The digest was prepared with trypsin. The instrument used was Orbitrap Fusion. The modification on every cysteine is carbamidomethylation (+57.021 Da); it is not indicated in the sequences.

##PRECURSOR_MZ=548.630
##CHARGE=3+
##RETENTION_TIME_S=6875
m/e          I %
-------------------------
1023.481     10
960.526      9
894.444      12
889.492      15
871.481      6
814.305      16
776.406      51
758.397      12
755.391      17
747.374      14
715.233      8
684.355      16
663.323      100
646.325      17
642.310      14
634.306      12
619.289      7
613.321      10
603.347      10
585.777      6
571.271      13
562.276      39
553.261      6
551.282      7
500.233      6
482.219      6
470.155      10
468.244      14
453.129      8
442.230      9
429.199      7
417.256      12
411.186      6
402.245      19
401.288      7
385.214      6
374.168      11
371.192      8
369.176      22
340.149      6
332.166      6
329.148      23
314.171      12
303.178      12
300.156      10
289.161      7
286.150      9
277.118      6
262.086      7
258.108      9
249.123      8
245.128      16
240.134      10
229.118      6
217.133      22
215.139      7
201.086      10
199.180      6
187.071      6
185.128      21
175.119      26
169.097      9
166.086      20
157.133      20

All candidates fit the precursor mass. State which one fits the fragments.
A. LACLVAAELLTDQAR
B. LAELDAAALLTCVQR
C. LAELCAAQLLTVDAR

(B)
Match counts for b and y ions: 3 for A, 14 for B and 3 for C.

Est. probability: 99%
Assignments: y1 175.12, y2 303.18, y3 402.25, y4 562.28, y5 663.32, y5(2+) 332.17, y6 776.41, y7 889.49, y8 960.53, b2 185.13, b3 314.17, b6 613.32, b7 684.36, b8 755.39, y2-17 286.15, y3-17 385.21, y6-18 758.40, y7-18 871.48, a2 157.13, int. DA 187.07, int. AE 201.09, int. LT 215.14, int. LD 229.12, int. DAA 258.11, int. TC 262.09, int. LDA 300.16, int. DAAA 329.15, int. LDAA 371.19, int. AELD 429.20